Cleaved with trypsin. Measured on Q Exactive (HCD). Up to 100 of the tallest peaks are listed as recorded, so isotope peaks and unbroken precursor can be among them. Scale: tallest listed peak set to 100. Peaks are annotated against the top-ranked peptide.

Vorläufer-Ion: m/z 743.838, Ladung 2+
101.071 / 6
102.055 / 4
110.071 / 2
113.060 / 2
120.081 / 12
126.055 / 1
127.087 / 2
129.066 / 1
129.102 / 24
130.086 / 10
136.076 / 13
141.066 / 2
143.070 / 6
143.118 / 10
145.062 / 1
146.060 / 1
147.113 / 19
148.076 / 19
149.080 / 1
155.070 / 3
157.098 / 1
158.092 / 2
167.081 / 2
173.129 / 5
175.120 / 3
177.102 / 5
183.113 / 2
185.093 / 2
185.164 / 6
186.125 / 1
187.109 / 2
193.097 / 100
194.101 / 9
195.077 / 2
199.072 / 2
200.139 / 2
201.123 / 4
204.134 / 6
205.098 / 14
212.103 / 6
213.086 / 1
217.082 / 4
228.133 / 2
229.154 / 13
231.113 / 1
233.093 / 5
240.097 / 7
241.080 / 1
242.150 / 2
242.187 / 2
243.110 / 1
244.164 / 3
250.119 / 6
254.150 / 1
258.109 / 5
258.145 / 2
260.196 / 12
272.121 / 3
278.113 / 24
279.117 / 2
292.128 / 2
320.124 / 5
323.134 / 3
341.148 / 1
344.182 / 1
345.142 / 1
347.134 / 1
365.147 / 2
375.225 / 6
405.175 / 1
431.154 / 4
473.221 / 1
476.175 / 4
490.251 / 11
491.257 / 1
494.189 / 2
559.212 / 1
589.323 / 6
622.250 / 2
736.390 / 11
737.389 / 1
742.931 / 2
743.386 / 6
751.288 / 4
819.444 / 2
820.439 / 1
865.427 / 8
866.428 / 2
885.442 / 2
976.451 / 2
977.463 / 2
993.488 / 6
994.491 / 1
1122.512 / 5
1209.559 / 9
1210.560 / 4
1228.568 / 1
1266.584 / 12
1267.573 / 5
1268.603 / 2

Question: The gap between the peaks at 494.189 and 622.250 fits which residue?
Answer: The separation is 128.061, consistent with glutamine (Q) at residue mass 128.059.

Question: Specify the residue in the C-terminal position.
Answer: Residue: lysine (K).

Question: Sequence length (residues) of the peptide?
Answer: It contains 12 residues.

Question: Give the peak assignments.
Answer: 147.113 y1+ +K | 260.196 y2+ +L | 375.225 y3+ +D | 490.251 y4+ +D | 589.323 y5+ +V | 736.390 y6+ +F | 865.427 y7+ +E | 993.488 y8+ +Q | 1209.559 y10+ +SE | 1266.584 y11+ +G | 278.113 b2+ +(cam)-YG | 365.147 b3+ +S | 494.189 b4+ +E | 622.250 b5+ +Q | 751.288 b6+ +E | 129.102 y1-H2O+ | 130.086 y1-NH3+ | 242.187 y2-H2O+ | 473.221 y4-NH3+ | 976.451 y8-NH3+ | 347.134 b3-H2O+ | 476.175 b4-H2O+ | 193.097 a1+ | 250.119 a2+ | 145.062 int. GS | 199.072 int. SE-H2O | 217.082 int. SE | 240.097 int. EQ-H2O | 258.109 int. EQ | 345.142 int. SEQ | 405.175 int. QEF | 101.071 immonium Q | 102.055 immonium E | 120.081 immonium F | 136.076 immonium Y | 194.101 a1+ 13C | 279.117 b2+ 13C | 491.257 y4+ 13C | 737.389 y6+ 13C | 866.428 y7+ 13C | 994.491 y8+ 13C | 1210.560 y10+ 13C

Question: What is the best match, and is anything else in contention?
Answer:
1) (cam)-YGSEQEFVDDLK - good